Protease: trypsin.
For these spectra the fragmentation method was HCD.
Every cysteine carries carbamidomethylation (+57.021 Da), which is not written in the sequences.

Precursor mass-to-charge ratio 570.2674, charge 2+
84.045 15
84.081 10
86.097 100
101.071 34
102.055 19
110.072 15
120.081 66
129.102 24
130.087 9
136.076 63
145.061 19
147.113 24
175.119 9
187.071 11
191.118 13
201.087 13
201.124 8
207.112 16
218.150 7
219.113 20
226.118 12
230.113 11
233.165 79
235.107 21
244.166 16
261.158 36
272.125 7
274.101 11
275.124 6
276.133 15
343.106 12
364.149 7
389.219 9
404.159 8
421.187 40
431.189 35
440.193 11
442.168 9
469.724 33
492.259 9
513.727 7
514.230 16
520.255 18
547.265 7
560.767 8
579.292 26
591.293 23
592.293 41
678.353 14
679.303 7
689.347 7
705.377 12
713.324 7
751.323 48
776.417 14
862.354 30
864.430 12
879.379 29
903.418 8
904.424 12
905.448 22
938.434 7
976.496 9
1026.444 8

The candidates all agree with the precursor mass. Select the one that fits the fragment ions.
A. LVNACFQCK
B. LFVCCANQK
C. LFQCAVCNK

Answer: C

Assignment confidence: 90%
Fragment assignments:
- 86.097: L/I immonium
- 233.165: a2
- 120.081: F immonium
- 751.323: y6
- 421.187: y3
- 261.158: b2
- 101.071: Q immonium
- 862.354: b7-NH3
- 879.379: b7
- 129.102: y1-H2O
- 147.113: y1
- 591.293: y5
- 520.255: y4
- 276.133: internal FQ
- 84.045: Q-NH3 immonium
- 440.193: y7++
- 84.081: K-NH3 immonium
- 130.087: y1-NH3
- 389.219: b3
- 404.159: y3-NH3
- 1026.444: y8
- 513.727: y8++